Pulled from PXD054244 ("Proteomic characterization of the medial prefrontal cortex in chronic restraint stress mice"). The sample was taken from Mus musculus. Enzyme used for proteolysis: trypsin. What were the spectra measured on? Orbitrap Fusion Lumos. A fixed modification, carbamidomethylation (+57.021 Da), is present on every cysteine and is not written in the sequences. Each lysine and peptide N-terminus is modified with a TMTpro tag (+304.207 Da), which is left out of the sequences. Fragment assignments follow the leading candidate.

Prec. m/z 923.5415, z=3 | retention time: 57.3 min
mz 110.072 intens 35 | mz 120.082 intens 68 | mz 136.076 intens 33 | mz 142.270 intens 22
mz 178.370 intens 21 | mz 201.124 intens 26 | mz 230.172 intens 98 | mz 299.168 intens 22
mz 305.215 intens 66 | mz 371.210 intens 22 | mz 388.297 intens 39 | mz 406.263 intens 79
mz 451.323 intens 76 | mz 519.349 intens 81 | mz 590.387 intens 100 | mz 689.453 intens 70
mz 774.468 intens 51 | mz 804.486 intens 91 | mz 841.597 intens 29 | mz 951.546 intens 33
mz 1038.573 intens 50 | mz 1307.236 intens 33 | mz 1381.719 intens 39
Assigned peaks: {"120.082": "imm(F)", "136.076": "imm(Y)", "201.124": "int. SL", "305.215": "cleaved tag", "406.263": "b1", "451.323": "y1", "519.349": "b2", "590.387": "b3", "689.453": "b4", "804.486": "b5", "951.546": "b6", "1038.573": "b7", "1381.719": "b10"}
Proposed peptide: TIAVDFSLDDIYDKIK - 99%
Modified residues: only the fixed ones
Formula: C109[13C]21H209N21[15N]6O37
Precursor mass error: +7.1 ppm
From protein: Very-long-chain 3-oxoacyl-CoA reductase (Hsd17b12, O70503)
Neutral mass: 2767.603 Da
Residues whose order the peaks leave open: L8-D10, I11-I15